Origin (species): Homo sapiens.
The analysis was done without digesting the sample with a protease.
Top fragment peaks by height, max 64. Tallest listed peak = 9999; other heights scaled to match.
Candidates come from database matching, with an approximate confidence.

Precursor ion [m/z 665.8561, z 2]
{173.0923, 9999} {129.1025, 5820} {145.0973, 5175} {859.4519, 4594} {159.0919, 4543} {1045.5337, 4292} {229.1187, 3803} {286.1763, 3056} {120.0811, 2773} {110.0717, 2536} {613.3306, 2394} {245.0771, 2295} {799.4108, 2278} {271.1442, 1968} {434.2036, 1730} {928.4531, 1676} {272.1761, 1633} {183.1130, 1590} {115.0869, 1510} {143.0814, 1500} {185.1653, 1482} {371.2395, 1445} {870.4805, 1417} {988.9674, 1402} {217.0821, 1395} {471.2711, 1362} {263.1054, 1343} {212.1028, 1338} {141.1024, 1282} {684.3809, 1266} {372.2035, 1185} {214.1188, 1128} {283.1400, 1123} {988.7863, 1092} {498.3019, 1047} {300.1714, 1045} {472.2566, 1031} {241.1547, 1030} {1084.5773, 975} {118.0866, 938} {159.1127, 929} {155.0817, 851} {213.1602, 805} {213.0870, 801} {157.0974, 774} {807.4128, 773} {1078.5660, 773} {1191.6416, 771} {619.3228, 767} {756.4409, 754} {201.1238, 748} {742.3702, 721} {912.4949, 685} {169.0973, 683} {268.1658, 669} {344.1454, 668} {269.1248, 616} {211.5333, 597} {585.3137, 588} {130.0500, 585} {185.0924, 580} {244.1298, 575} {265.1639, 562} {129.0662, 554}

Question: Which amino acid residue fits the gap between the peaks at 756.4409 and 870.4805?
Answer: The step is 114.0396; asparagine (N) has residue mass 114.0429 and matches it.

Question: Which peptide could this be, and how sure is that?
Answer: TALWGKVNVDEV
Estimated probability: 99%
Other possibilities: none in contention

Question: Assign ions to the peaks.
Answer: 118.0866 -> y1 | 145.0973 -> a2 | 155.0817 -> b2-H2O | 159.0919 -> immonium W | 173.0923 -> b2 | 214.1188 -> internal VN | 217.0821 -> internal DE-CO | 229.1187 -> y2-H2O | 245.0771 -> internal DE | 268.1658 -> b3-H2O | 272.1761 -> internal LW-CO | 286.1763 -> b3 | 300.1714 -> internal LW | 344.1454 -> y3-H2O | 372.2035 -> internal WGK | 471.2711 -> internal WGKV | 472.2566 -> b4 | 756.4409 -> b7 | 859.4519 -> y8 | 870.4805 -> b8 | 1045.5337 -> y9 | 1084.5773 -> b10